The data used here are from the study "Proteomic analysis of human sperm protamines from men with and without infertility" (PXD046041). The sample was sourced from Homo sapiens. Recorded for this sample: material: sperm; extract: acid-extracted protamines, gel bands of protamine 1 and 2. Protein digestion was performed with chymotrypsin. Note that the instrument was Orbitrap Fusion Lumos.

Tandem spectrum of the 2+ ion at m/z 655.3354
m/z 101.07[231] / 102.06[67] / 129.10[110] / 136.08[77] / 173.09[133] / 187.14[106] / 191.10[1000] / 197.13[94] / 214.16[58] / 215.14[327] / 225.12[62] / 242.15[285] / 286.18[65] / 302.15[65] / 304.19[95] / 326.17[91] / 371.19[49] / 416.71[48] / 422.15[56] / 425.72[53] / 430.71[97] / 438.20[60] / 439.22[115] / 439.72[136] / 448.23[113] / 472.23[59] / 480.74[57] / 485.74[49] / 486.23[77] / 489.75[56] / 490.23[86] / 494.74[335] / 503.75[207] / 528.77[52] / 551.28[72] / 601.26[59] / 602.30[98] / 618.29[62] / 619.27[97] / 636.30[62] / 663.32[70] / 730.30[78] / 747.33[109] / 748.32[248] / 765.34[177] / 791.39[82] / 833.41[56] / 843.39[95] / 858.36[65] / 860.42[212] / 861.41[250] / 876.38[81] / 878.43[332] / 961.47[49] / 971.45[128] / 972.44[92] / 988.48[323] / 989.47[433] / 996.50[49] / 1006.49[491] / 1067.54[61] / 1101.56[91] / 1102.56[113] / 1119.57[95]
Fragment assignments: [(191.10, "y2 +TA"), (304.19, "y3 +I"), (636.30, "b5"), (765.34, "b6 +E"), (878.43, "b7 +L"), (439.72, "b7^2"), (1006.49, "b8 +Q"), (503.75, "b8^2"), (1119.57, "b9 +I"), (173.09, "y2-H2O"), (286.18, "y3-H2O"), (490.23, "b4-NH3"), (618.29, "b5-H2O"), (619.27, "b5-NH3"), (747.33, "b6-H2O"), (748.32, "b6-NH3"), (860.42, "b7-H2O"), (861.41, "b7-NH3"), (430.71, "b7-H2O^2"), (988.48, "b8-H2O"), (989.47, "b8-NH3"), (494.74, "b8-H2O^2"), (1101.56, "b9-H2O"), (551.28, "b9-H2O^2"), (602.30, "b10-NH3^2"), (101.07, "a1"), (187.14, "int(IT-CO)"), (197.13, "int(IT-H2O)"), (214.16, "int(LQ-CO)"), (215.14, "int(IT)"), (242.15, "int(LQ)"), (371.19, "int(ELQ)"), (102.06, "immonium E"), (136.08, "immonium Y"), (1102.56, "b9-H2O 13C")]
Sequence: QSKYEELQITA [0.99]
Modified residues: none
Molecular formula: C57H92N14O21
Calculated mass: 1308.6561 Da
Share of listed intensity explained: 76%
Cleavages seen: 5 of 10
Specificity: one end was not made by the enzyme
Residues the ladder does not order: Q1-E5, T10-A11